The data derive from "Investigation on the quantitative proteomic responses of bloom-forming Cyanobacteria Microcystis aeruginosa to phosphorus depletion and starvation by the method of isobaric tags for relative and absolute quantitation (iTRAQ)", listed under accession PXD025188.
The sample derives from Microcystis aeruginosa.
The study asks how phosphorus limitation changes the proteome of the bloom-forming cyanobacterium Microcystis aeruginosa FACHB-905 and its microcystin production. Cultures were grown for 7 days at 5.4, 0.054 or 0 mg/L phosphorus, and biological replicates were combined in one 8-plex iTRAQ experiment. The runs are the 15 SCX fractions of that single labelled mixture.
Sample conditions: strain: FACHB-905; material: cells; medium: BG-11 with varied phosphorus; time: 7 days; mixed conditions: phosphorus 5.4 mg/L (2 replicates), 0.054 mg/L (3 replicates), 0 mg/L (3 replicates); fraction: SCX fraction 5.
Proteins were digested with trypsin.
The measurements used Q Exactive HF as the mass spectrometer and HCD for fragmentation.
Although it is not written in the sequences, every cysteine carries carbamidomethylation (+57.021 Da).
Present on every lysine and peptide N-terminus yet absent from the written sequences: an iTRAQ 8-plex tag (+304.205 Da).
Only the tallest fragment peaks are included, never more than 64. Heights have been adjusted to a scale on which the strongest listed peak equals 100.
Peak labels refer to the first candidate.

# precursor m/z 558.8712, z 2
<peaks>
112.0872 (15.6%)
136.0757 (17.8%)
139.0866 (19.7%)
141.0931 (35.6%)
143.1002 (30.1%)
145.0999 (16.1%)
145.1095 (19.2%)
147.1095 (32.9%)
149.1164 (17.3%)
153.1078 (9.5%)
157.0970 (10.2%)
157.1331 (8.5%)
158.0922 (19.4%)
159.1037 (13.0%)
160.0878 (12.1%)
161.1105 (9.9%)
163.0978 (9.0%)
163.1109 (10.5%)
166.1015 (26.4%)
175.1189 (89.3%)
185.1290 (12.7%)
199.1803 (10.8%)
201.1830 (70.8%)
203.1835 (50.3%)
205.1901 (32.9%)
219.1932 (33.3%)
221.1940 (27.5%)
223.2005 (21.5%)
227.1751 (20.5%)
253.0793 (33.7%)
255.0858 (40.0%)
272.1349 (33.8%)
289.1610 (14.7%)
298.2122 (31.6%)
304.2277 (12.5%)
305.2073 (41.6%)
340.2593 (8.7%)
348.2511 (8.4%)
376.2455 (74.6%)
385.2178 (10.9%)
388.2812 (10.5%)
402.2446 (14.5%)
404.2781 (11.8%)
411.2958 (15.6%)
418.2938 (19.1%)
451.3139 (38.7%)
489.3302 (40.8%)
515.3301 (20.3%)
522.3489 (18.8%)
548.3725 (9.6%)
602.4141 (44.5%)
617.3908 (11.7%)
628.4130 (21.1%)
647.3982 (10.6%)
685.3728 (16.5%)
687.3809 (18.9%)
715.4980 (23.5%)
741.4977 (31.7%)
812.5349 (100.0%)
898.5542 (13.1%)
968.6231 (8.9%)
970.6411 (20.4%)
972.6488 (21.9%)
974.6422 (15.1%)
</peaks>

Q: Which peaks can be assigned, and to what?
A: 175.12 (y1); 289.16 (y2); 402.24 (y3); 515.33 (y4); 628.41 (y5); 741.50 (y6); 376.25 (b1); 489.33 (b2); 602.41 (b3); 715.50 (b4); 158.09 (y1-NH3); 272.13 (y2-NH3); 385.22 (y3-NH3); 348.25 (a1); 340.26 (internal LLL); 112.09 (imm(R-NH3))

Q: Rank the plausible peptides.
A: ALLLINR
Match confidence: very strong, 99%

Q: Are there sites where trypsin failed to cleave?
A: None present.

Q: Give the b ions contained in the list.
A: b1, b2, b3 and b4.

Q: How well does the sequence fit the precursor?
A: We calculate m/z 558.8739, so the error is -4.9 ppm.

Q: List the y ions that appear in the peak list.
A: y1, y2, y3, y4, y5 and y6.